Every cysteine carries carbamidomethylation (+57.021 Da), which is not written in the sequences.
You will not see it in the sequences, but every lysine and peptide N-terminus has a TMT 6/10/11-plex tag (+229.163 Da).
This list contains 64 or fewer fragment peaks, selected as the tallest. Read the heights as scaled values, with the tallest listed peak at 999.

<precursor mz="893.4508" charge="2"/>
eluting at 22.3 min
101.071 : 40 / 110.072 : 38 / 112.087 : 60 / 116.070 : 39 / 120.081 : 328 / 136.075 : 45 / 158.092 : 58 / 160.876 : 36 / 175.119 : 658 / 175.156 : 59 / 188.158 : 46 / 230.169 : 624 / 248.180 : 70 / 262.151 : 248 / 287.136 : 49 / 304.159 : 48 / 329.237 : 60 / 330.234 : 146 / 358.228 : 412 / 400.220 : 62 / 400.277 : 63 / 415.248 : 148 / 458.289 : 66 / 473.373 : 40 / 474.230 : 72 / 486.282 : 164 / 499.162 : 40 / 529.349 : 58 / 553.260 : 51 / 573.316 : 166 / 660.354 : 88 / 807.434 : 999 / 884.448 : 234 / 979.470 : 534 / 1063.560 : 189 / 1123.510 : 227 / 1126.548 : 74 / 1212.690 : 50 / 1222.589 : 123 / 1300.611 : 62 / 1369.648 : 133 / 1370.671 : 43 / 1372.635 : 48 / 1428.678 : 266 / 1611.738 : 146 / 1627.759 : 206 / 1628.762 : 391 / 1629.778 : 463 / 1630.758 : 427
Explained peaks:
m/z 101.071: immonium Q
m/z 112.087: immonium R-NH3
m/z 120.081: immonium F
m/z 158.092: y1-NH3+
m/z 175.119: y1+
m/z 230.169: cleaved tag
m/z 287.136: y2-NH3+
m/z 304.159: y2+
m/z 330.234: a1+
m/z 358.228: b1+
m/z 400.220: y3-NH3+
m/z 415.248: b2+
m/z 458.289: a3+
m/z 486.282: b3+
m/z 573.316: b4+
m/z 660.354: b5+
m/z 807.434: b6+
m/z 884.448: precursor-H2O++
m/z 979.470: b8+
m/z 1123.510: b10+
m/z 1126.548: y10+
m/z 1222.589: b11+
m/z 1300.611: y12+
m/z 1369.648: b12+
m/z 1428.678: y14+
Interpretation: QGASSFGDSGVFLER, 99%
Chemical formula: C75[13C]4H121N20[15N]O26 | Theoretical neutral mass: 1784.8896 Da | Intensity explained: 66% | Residues whose order the peaks leave open: G7-D8, S9-G10

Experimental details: Source organism: Qipengyuania flava. Sample conditions: strain: 21-3; genome: CP032228; material: cells; genotype: wild type; medium: 2216E marine broth in artificial seawater. Proteins were digested with trypsin. How were the spectra acquired? On Q Exactive Plus, using HCD.